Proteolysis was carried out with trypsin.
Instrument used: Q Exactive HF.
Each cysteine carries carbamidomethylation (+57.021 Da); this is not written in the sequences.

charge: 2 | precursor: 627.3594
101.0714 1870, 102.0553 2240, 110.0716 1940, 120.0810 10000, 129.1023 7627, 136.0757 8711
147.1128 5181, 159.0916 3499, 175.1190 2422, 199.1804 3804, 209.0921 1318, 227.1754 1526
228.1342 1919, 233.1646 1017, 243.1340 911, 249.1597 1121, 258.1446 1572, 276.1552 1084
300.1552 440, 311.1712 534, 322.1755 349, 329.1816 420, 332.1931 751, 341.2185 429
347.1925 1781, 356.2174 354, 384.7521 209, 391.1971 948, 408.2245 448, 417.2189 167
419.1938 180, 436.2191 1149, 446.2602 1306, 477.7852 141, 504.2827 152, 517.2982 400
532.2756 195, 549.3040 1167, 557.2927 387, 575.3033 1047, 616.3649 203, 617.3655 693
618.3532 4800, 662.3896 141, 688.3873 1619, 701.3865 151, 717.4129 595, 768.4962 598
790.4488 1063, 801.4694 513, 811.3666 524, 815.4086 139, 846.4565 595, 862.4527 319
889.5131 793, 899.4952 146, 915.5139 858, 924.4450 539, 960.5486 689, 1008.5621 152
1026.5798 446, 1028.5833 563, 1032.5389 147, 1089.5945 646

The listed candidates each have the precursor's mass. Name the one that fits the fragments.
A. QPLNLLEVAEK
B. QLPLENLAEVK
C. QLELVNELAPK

A fits best. How many b and y ions match? 8 for A, 3 for B and 1 for C.

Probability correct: 99%
Peak labels: y1 147.1128; y2 276.1552; y3 347.1925; y4 446.2602; y5 575.3033; y6 688.3873; y7 801.4694; y8 915.5139; y1-H2O 129.1023; y2-H2O 258.1446; y3-H2O 329.1816; y5-H2O 557.2927; b2-NH3 209.0921; b3-NH3 322.1755; b4-NH3 436.2191; b5-NH3 549.3040; b6-NH3 662.3896; b7-H2O 790.4488; b8-H2O 889.5131; b9-H2O 960.5486; b10-H2O 1089.5945; a1 101.0714; precursor-H2O++ 618.3532; internal EVA 300.1552; internal LNL 341.2185; internal LLE 356.2174; imm. E 102.0553